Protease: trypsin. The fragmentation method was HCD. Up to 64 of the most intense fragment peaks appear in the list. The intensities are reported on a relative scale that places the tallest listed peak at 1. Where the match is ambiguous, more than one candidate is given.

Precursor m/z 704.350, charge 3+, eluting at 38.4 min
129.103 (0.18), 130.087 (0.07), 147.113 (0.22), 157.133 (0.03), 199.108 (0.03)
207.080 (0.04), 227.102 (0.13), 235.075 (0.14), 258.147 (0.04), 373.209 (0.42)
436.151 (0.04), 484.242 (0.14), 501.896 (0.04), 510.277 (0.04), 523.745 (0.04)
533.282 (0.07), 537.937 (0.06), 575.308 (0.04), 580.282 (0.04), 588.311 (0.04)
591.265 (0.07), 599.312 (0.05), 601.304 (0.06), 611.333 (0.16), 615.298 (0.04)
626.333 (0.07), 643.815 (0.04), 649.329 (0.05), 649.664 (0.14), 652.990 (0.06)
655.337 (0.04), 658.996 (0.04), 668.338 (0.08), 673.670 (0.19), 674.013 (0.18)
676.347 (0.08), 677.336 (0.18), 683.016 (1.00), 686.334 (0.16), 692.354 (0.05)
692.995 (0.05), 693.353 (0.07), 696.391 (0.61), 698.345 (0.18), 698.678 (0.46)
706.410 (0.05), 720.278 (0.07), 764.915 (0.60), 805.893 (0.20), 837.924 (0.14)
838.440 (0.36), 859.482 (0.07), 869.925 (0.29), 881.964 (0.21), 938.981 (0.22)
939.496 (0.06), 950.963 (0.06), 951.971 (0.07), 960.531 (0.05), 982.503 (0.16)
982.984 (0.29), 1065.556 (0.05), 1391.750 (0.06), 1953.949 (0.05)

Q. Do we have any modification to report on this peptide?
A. Modified: yes (oxidation on M1).

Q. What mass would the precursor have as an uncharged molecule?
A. It comes to 2110.028 Da, via (m/z − 1.00728) × 3.

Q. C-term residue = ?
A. K = lysine.

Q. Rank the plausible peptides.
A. M[Oxidation]SNSFHGIRPPQLEQPEK
Conf.: 99%

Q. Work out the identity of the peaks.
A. 147.11 -> y(1) | 373.21 -> y(3) | 1065.56 -> y(9) | 533.28 -> y(9)^2+ | 611.33 -> y(10)^2+ | 1391.75 -> y(12) | 696.39 -> y(12)^2+ | 764.92 -> y(13)^2+ | 838.44 -> y(14)^2+ | 881.96 -> y(15)^2+ | 588.31 -> y(15)^3+ | 938.98 -> y(16)^2+ | 982.50 -> y(17)^2+ | 655.34 -> y(17)^3+ | 235.08 -> b(2) | 436.15 -> b(4) | 720.28 -> b(6) | 523.75 -> b(9)^2+ | 805.89 -> b(14)^2+ | 869.93 -> b(15)^2+ | 129.10 -> y(1)-H2O | 130.09 -> y(1)-NH3 | 258.15 -> y(2)-H2O | 484.24 -> y(4)-NH3 | 207.08 -> a(2) | 683.02 -> precursor-CH4SO^3+ | 698.35 -> precursor-H2O^3+ | 698.68 -> precursor-NH3^3+ | 199.11 -> internal PE-CO | 227.10 -> internal PE | 693.35 -> internal PPQLEQ